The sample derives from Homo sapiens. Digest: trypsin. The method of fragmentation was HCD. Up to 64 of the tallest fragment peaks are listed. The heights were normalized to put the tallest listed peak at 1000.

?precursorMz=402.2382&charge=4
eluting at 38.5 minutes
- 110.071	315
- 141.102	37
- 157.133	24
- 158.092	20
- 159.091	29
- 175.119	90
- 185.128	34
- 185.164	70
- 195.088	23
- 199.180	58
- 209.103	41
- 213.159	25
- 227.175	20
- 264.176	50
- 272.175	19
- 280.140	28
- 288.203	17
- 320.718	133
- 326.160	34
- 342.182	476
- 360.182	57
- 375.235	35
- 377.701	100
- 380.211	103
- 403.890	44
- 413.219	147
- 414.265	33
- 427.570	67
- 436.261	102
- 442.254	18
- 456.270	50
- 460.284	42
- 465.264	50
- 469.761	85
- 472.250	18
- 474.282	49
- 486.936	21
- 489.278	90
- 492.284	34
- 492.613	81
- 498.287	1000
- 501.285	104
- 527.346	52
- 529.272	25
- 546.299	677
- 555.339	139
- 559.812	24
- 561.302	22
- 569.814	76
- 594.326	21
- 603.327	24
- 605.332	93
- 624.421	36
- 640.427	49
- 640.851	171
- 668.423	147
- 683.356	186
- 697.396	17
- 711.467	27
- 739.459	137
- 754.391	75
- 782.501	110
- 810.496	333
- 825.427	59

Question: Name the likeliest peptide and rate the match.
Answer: [+43.0058]-AGKRVLIAAHGNSLR (0.99)

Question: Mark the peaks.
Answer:
* 546.299 = y5
* 342.182 = y6 2+
* 110.071 = imm(H)
* 683.356 = y6
* 668.423 = b6
* 413.219 = y8 2+
* 555.339 = b5
* 436.261 = y12 3+
* 377.701 = y7 2+
* 175.119 = y1
* 489.278 = y4
* 469.761 = y9 2+
* 754.391 = y7
* 185.164 = internal-VL-CO
* 825.427 = y8
* 199.180 = internal-LI-CO
* 456.270 = b4
* 640.427 = a6
* 209.103 = internal-AH
* 375.235 = y3
* 185.128 = internal-IA
* 280.140 = internal-AAH
* 529.272 = y5-NH3
* 213.159 = internal-VL
* 157.133 = internal-IA-CO
* 195.088 = internal-HG
* 227.175 = internal-LI
* 158.092 = y1-NH3
* 472.250 = y4-NH3
* 288.203 = y2

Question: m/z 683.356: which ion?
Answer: The peak at m/z 683.356 comes from y6, that is, the last 6 residues (HGNSLR), charge 1+.

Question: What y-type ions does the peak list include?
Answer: y1, y2, y3, y4, y5, y6, y7, y8, y9 and y12.

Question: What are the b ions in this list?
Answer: b4, b5 and b6.